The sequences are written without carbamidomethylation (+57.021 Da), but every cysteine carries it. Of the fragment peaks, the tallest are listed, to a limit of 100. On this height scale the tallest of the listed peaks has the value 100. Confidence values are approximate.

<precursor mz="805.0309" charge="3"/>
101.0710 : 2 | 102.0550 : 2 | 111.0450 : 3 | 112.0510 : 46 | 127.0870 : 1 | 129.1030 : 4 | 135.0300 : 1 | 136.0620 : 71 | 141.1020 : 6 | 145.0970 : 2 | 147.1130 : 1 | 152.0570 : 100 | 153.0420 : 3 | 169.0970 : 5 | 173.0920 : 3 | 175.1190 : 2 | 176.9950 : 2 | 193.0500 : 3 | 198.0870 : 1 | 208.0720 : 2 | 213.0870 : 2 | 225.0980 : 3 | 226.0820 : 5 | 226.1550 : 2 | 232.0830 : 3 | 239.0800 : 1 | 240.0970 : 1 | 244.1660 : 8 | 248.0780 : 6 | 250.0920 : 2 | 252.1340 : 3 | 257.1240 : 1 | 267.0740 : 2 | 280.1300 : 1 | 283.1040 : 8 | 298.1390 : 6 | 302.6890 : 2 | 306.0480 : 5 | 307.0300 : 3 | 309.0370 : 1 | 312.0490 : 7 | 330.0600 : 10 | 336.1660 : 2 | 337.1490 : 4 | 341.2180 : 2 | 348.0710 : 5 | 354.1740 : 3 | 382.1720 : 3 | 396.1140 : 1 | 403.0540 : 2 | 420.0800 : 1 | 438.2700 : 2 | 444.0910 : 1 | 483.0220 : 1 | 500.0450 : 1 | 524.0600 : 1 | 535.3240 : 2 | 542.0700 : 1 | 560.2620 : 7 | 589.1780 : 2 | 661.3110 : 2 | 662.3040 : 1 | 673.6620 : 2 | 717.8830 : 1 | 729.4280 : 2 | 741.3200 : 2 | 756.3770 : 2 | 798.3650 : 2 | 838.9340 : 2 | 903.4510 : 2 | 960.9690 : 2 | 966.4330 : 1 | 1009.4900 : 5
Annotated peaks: 101.0710 imm Q, 102.0550 imm E, 129.1030 y1-H2O, 147.1130 y1, 169.0970 b2-H3PO4, 226.1550 y2-H2O, 239.0800 a2, 244.1660 y2, 267.0740 b2, 298.1390 b3-H3PO4, 396.1140 b3, 838.9340 y14 2+, 903.4510 y15 2+, 960.9690 y16 2+, 1009.4900 y17 2+
Candidates:
  S[+79.9663]VEPDENERPPAQQQQQQPK, 0.90
Mass error: +0.1 ppm
Cleavages seen: 7 of 19
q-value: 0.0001
Measured neutral mass: 2412.071 Da
Residues whose order the peaks leave open: S1-V2, N7-Q18

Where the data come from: Organism of origin: Neurospora crassa. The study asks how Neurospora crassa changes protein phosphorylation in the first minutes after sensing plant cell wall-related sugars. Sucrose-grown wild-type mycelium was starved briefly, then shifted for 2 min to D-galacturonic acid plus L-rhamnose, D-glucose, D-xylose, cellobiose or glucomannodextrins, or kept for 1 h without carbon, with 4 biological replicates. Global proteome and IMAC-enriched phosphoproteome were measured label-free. Sample details: strain: FGSC 2489; genotype: wild type; medium: Vogel's salts, pre-grown on 2% sucrose; treatment: cellobiose; dose: 0.5%; time: 2 minute; extract: IMAC phosphopeptide enrichment. The digest was prepared with trypsin. The instrument was Q Exactive.